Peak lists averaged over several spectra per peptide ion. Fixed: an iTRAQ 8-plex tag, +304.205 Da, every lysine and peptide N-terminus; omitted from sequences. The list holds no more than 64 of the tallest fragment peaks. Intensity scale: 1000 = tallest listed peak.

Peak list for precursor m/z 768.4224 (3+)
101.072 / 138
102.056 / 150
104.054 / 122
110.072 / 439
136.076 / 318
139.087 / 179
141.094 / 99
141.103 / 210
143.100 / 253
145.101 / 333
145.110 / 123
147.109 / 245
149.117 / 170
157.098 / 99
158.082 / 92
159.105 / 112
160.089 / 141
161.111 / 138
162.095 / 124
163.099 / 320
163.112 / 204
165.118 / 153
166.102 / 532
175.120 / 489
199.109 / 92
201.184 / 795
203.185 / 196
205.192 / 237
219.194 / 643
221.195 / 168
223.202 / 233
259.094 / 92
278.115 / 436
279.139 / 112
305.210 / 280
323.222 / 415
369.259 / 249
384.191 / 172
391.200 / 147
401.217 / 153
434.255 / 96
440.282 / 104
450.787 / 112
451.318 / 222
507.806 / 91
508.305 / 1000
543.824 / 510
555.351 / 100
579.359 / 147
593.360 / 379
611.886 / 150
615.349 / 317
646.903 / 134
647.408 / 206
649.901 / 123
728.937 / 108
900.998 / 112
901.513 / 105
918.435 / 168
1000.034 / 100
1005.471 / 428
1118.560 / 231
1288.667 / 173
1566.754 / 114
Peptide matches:
1. KYDAVISGMDITPER: 99%
Modified residues: only the fixed ones
Calculated mass: 2302.2452 Da
Backbone bonds with an ion: 11 of 14
Species: Escherichia coli
Order taken from the database: G8-D10, P13-E14
Assigned peaks: 102.056 -> immonium E, 104.054 -> immonium M, 136.076 -> immonium Y, 175.120 -> y1, 305.210 -> tag ion, 369.259 -> b1++, 384.191 -> y3-NH3, 401.217 -> y3, 450.787 -> b2++, 508.305 -> b3++, 543.824 -> b4++, 593.360 -> b5++, 615.349 -> y5, 649.901 -> b6++, 901.513 -> b11++, 918.435 -> y8, 1005.471 -> y9, 1118.560 -> y10, 1288.667 -> y12, 1566.754 -> y14

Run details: The sample originates from Escherichia coli. The data were collected using HCD fragmentation.